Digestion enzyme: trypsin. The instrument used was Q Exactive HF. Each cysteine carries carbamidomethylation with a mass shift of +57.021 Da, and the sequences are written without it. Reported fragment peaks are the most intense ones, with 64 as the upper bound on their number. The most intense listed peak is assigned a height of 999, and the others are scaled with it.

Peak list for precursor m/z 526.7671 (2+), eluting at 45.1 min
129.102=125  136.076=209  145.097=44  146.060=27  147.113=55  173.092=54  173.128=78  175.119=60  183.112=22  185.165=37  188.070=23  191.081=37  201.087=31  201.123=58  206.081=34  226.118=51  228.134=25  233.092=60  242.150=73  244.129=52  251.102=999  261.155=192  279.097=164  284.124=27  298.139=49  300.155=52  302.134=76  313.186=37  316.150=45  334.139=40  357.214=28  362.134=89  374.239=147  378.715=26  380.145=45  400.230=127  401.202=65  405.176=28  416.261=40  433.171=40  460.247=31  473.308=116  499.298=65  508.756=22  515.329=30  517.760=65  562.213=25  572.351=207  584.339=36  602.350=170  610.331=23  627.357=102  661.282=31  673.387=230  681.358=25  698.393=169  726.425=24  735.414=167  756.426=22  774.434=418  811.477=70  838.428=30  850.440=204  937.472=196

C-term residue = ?
Lysine, K.

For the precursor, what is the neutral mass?
By the relation M = (m/z − 1.00728) × 2, M is 1051.520 Da.

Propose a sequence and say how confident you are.
DYTAEVLNK
Match probability: 99%

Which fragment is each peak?
147.113 [y1]; 261.155 [y2]; 374.239 [y3]; 473.308 [y4]; 602.350 [y5]; 673.387 [y6]; 774.434 [y7]; 279.097 [b2]; 380.145 [b3]; 129.102 [y1-H2O]; 244.129 [y2-NH3]; 357.214 [y3-NH3]; 584.339 [y5-H2O]; 756.426 [y7-H2O]; 378.715 [y7-H2O²⁺]; 460.247 [y8-H2O²⁺]; 362.134 [b3-H2O]; 433.171 [b4-H2O]; 562.213 [b5-H2O]; 661.282 [b6-H2O]; 251.102 [a2]; 517.760 [prec-H2O²⁺]; 145.097 [internal TA-CO]; 173.092 [internal TA]; 201.087 [internal AE]; 228.134 [internal LN]; 284.124 [internal TAE-H2O]; 300.155 [internal AEV]; 302.134 [internal TAE]; 401.202 [internal TAEV]; 136.076 [immonium Y]
Likely co-fragmented peptide: LSDYGVQLR/2 at m/z 525.78, with 175.119 [y1]; 201.123 [b2]; 316.150 [b3]; 416.261 [y3]; 515.329 [y4]; 572.351 [y5]; 735.414 [y6]; 850.440 [y7]; 937.472 [y8]